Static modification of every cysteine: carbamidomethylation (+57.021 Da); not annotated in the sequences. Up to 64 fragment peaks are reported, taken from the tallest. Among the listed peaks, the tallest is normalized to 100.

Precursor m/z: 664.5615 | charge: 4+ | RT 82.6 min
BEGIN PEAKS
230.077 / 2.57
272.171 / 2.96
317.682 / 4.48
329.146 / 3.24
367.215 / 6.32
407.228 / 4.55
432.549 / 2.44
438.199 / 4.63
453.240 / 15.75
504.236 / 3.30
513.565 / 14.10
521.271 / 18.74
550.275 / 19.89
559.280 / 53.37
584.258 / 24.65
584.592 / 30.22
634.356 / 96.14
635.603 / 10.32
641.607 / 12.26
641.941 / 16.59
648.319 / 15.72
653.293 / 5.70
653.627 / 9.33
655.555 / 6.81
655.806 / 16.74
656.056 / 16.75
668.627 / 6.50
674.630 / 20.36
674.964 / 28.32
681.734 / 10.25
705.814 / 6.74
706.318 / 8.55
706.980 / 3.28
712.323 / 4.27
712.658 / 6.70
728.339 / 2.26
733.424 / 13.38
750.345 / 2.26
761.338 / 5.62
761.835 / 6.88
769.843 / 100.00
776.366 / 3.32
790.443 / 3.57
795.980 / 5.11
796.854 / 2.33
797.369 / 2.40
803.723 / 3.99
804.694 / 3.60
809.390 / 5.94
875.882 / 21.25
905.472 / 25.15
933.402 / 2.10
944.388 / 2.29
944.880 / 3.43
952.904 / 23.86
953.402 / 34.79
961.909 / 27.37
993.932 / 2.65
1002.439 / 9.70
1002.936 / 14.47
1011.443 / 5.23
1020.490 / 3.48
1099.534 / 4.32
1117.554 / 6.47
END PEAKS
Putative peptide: NDVCRPGRYYEQPDN[+0.9840]GVLNYPK, secure, 99%
Mods: deamidation on N15
Bond coverage: 12 of 21
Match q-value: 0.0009
Source protein: Sodium/potassium-transporting ATPase subunit beta-2 (Atp1b2, P14231)
Location: 126-147
Neutral mass: 2654.217 Da
Order taken from the database: N1-D2, C4-E11, P21-K22
Annotation: {"230.077": "b2", "317.682": "y5++", "329.146": "b3", "367.215": "y6++", "407.228": "y3", "453.240": "y8++", "513.565": "b12+++", "521.271": "y4", "550.275": "y10-H2O++", "559.280": "y10++", "584.258": "b14+++", "584.592": "b14+++ isotope", "634.356": "y5", "641.607": "b16+++", "641.941": "b16+++ isotope", "674.630": "b17+++", "674.964": "b17+++ isotope", "705.814": "b11++", "706.318": "b11++ isotope", "712.323": "b18+++", "712.658": "b18+++ isotope", "733.424": "y6", "750.345": "b19+++", "769.843": "b12++", "776.366": "y19+++", "790.443": "y7", "804.694": "b20+++", "809.390": "y20+++", "875.882": "b14++", "905.472": "y8", "933.402": "b15++", "952.904": "b16-H2O++", "953.402": "b16-NH3++", "961.909": "b16++", "1002.439": "b17-H2O++", "1002.936": "b17-NH3++", "1011.443": "b17++", "1020.490": "y9", "1099.534": "y10-H2O", "1117.554": "y10"}

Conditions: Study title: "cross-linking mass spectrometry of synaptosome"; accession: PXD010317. The sample was prepared from Mus musculus. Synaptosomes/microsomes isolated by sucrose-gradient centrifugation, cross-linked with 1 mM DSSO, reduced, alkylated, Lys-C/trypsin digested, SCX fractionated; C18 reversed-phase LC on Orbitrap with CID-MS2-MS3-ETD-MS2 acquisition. The proteins underwent trypsin digestion. Instrument used: LTQ Orbitrap Elite. Fragmentation used: CID.